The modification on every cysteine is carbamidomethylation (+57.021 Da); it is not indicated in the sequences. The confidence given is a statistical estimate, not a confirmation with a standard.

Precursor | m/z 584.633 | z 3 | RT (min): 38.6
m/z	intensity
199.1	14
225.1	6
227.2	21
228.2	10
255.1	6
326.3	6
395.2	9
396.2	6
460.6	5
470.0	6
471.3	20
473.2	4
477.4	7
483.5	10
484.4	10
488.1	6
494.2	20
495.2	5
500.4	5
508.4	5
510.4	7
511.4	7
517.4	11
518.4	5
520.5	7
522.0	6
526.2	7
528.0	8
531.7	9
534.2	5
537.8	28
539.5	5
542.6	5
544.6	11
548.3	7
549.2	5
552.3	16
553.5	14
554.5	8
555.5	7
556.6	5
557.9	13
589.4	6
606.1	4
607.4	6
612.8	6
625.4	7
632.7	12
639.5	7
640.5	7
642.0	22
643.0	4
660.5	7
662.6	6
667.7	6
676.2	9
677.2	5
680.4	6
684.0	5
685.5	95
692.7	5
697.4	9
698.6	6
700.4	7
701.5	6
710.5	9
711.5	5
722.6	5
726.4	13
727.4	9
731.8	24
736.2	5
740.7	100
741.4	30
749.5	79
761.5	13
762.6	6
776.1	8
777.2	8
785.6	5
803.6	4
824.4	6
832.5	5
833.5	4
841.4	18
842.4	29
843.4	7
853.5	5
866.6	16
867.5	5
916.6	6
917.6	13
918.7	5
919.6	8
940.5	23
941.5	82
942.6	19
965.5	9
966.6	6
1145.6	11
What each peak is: 517.4 (y4), 518.4 (y4 13C), 537.8 (y14³⁺), 589.4 (b5-H2O), 607.4 (b5), 642.0 (y11²⁺), 685.5 (y12²⁺), 740.7 (y13-H2O²⁺), 749.5 (y13²⁺), 761.5 (y6), 762.6 (y6 13C), 803.6 (b14²⁺), 832.5 (y7), 919.6 (y8), 1145.6 (y10)
Match: [+27.9949]-LIQSHPESAEDLKEK
How sure: 70%

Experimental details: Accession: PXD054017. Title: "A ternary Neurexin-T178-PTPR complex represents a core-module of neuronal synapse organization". The study's record names Mus musculus and Rattus norvegicus. The sample: material: brain membrane fraction; treatment: control IgG affinity purification; method: Orbitrap Elite, CID top10. Proteins were proteolysed with trypsin. Acquired with CID fragmentation. Expect fragment mass errors of up to 0.5 m/z.